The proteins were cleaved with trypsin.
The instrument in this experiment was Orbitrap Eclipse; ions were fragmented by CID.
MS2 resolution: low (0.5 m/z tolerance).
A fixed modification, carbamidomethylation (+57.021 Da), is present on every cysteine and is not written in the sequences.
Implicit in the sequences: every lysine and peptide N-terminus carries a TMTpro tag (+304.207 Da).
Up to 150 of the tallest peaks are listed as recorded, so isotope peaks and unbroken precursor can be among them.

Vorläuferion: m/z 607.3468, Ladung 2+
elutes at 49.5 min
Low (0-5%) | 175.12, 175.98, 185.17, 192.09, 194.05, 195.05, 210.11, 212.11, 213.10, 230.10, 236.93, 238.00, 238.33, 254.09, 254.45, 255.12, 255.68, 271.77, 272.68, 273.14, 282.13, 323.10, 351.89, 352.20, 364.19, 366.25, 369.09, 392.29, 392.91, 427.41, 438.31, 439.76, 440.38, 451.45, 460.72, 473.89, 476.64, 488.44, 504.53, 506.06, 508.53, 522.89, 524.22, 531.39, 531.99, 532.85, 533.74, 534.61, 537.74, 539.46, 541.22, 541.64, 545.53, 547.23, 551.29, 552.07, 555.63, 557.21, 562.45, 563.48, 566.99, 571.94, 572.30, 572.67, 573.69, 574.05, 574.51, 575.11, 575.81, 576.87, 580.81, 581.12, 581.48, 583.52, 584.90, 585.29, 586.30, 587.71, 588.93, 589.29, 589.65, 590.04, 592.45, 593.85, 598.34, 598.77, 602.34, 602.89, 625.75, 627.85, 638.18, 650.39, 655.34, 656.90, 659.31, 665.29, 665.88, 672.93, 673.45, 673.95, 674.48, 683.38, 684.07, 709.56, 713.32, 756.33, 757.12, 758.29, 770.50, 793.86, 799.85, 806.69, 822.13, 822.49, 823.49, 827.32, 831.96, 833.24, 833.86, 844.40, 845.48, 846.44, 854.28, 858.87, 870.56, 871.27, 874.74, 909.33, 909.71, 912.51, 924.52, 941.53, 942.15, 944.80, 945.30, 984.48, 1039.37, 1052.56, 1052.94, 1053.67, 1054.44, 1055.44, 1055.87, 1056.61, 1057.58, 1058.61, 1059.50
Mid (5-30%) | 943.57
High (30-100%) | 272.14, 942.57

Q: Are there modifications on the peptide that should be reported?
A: The answer is no.

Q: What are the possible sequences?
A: SPLAPGDPR
Estimated probability: 0.99

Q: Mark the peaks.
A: {"272.14": "y(2)", "392.29": "b(1)", "673.45": "b(4)", "942.57": "b(7)", "943.57": "b(7) 13C"}

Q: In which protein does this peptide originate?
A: Glutathione hydrolase proenzyme (ggt, A0ABY3WID2), residues 385 to 393; it is shared, with other genes numbering 1.